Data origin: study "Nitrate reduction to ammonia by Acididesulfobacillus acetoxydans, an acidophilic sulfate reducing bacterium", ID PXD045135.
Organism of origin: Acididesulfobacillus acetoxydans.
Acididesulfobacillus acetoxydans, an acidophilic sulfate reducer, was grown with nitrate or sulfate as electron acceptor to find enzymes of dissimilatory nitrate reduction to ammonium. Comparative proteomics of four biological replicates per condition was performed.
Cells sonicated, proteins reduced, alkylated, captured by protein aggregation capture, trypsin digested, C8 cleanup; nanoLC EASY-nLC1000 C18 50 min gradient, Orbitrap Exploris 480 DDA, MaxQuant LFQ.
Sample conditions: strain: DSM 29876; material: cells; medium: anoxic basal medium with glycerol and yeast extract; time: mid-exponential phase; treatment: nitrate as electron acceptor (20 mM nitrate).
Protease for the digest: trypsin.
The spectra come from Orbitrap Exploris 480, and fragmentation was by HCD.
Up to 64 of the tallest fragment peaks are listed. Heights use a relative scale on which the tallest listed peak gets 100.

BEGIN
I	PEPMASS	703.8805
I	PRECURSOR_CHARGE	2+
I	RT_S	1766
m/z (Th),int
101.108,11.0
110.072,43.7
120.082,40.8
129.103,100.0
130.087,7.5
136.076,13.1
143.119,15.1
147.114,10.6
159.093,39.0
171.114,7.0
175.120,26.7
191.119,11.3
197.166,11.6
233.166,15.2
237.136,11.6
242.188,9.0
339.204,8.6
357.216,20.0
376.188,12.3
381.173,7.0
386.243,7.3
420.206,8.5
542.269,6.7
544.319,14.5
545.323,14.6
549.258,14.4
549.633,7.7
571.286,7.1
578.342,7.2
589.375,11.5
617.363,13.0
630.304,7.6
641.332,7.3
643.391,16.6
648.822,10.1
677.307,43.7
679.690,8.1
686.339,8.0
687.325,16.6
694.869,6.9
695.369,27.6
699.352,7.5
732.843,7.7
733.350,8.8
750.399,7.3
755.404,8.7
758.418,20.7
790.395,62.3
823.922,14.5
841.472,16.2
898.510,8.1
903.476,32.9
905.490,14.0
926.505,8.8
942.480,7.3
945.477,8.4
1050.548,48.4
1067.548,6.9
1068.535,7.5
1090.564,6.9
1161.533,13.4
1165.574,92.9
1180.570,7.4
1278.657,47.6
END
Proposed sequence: KLDFLLQEMNR
P(correct): 0.99
Calculated mass: 1405.7388 Da
Precursor mass error: +5.5 ppm
Matched intensity: 46%
Protein: UPF0701 protein YloC (DEACI_0135, A0A8S0Y4B4)
Species: Acididesulfobacillus acetoxydans
Observed mass: 1405.746 Da
Order taken from the database: Q7-E8, M9-N10
Assigned peaks:
  1165.574 y9
  790.395 y6
  1050.548 y8
  1278.657 y10
  677.307 y5
  120.082 Imm-F
  903.476 y7
  695.369 prec-NH3 2+
  175.120 y1
  357.216 b3
  617.363 b5
  376.188 internal-LDF
  589.375 a5
  101.108 a1
  242.188 b2
  339.204 b3-H2O
  420.206 y3
  694.869 prec-H2O 2+